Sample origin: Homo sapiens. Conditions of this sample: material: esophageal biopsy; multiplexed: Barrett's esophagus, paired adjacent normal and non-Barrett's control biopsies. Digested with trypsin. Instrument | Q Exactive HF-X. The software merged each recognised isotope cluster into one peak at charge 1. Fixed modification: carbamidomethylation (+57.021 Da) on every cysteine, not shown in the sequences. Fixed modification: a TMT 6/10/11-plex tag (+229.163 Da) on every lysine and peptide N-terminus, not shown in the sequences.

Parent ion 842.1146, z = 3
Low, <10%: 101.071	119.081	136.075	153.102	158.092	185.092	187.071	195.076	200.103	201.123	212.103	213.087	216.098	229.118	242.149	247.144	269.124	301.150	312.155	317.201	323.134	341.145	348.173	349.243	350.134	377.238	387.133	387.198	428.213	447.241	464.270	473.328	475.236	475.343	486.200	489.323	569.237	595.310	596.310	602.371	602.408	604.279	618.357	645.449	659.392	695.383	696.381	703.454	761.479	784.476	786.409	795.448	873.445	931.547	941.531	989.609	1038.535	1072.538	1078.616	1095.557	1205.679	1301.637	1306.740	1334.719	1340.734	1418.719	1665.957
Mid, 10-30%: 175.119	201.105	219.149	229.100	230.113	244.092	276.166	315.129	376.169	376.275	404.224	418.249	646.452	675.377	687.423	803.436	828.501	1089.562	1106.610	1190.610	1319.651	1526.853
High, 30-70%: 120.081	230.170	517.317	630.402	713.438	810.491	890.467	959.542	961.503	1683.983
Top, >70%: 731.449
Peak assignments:
175.12  y1
276.17  y2
404.22  y3
618.36  y5
675.38  y6
803.44  y7
890.47  y8
961.50  y9
1089.56  y10
1190.61  y11
1319.65  y12
1418.72  y13
317.20  b1
418.25  b2
517.32  b3
630.40  b4
731.45  b5
828.50  b6
959.54  b7
1106.61  b8
1205.68  b9
1334.72  b10
158.09  y1-NH3
387.20  y3-NH3
786.41  y7-NH3
873.45  y8-NH3
1072.54  y10-NH3
1301.64  y12-H2O
1095.56  y20-H2O 2+
713.44  b5-H2O
810.49  b6-H2O
941.53  b7-H2O
489.32  a3
602.41  a4
703.45  a5
931.55  a7
1078.62  a8
200.10  int QA
201.11  int PM-CO
201.12  int TV
212.10  int TQ-H2O
216.10  int SQ
219.15  int FV-CO
229.10  int PM
229.12  int VE
230.11  int TQ
242.15  int LQ
247.14  int FV
301.15  int TQA
376.17  int PMF
475.24  int PMFV
604.28  int PMFVE
101.07  Imm-Q
120.08  Imm-F
230.17  whole tag
Best match: STVLTPMFVETQASQGTLQTR
Confidence: 0.98
Elemental formula: C106[13C]4H183N28[15N]O36S
Precursor error: +0.6 ppm
Bonds covered: 19 of 20
Protein: DNA-dependent protein kinase catalytic subunit (PRKDC, P78527)
Position in protein: 2599-2619
Neutral mass: 2523.322 Da
Order not shown by the fragments: T17-L18